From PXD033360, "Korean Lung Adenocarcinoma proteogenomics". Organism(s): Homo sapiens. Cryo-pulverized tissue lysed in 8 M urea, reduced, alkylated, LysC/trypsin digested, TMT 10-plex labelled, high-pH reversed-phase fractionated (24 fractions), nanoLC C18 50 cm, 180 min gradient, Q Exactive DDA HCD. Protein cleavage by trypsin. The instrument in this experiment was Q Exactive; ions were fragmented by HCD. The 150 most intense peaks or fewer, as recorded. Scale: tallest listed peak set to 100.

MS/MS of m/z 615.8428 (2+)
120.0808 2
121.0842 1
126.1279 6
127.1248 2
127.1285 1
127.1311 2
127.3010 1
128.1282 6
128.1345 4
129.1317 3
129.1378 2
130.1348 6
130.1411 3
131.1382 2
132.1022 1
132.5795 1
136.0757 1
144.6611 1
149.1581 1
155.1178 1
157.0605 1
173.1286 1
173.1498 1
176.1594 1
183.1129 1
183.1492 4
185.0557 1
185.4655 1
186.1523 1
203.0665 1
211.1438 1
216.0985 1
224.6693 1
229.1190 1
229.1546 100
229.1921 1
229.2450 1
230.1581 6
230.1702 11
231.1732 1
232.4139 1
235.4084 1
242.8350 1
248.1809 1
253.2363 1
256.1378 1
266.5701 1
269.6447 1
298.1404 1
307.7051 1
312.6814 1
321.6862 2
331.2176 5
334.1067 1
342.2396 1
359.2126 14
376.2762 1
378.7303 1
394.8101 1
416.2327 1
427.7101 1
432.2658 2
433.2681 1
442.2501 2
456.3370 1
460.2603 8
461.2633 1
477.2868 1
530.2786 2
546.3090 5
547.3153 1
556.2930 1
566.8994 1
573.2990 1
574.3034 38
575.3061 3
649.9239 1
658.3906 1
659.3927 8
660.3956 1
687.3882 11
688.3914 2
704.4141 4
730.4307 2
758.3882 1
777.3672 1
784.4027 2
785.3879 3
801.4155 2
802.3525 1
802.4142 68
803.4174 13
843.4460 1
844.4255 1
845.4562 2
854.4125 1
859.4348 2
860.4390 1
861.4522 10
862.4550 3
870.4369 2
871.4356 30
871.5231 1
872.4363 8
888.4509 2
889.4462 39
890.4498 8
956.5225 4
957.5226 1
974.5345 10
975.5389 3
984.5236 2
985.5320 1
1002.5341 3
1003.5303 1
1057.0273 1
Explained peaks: 132.1022 is y1; 229.1546 is y2; 342.2396 is y3; 359.2126 is b1; 460.2603 is b2; 574.3034 is b3; 687.3882 is b4; 802.4142 is b5; 889.4462 is b6; 1002.5341 is b7; 211.1438 is y2-H2O; 442.2501 is b2-H2O; 556.2930 is b3-H2O; 784.4027 is b5-H2O; 785.3879 is b5-NH3; 871.4356 is b6-H2O; 984.5236 is b7-H2O; 331.2176 is a1; 432.2658 is a2; 546.3090 is a3; 659.3927 is a4; 861.4522 is a6; 974.5345 is a7; 185.0557 is DS-H2O internal; 203.0665 is DS internal; 216.0985 is TN internal; 229.1190 is LD internal; 230.1702 is cleaved tag; 126.1279 is reporter; 127.1248 is reporter; 127.1285 is reporter; 127.1311 is reporter; 128.1282 is reporter; 128.1345 is reporter; 129.1317 is reporter; 129.1378 is reporter; 130.1348 is reporter; 130.1411 is reporter; 131.1382 is reporter; 230.1581 is y2 13C; 231.1732 is cleaved tag 13C; 433.2681 is a2 13C; 461.2633 is b2 13C; 547.3153 is a3 13C; 575.3061 is b3 13C; 660.3956 is a4 13C; 688.3914 is b4 13C; 803.4174 is b5 13C; 862.4550 is a6 13C; 872.4363 is b6-H2O 13C; 890.4498 is b6 13C; 975.5389 is a7 13C; 985.5320 is b7-H2O 13C; 1003.5303 is b7 13C
Candidate peptides: {"[TMT6plex]-ETNLDSLPL": "very high, 99%"}
Monoisotopic mass: 1229.6706 Da | Error: +0.3 ppm | Intensity explained: 90% | Cleavages seen: 8 of 8 | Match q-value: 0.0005 | Species: Homo sapiens | Measured neutral mass: 1229.671 Da | Peptide ends: one end was not made by the enzyme | Residues the ladder does not order: none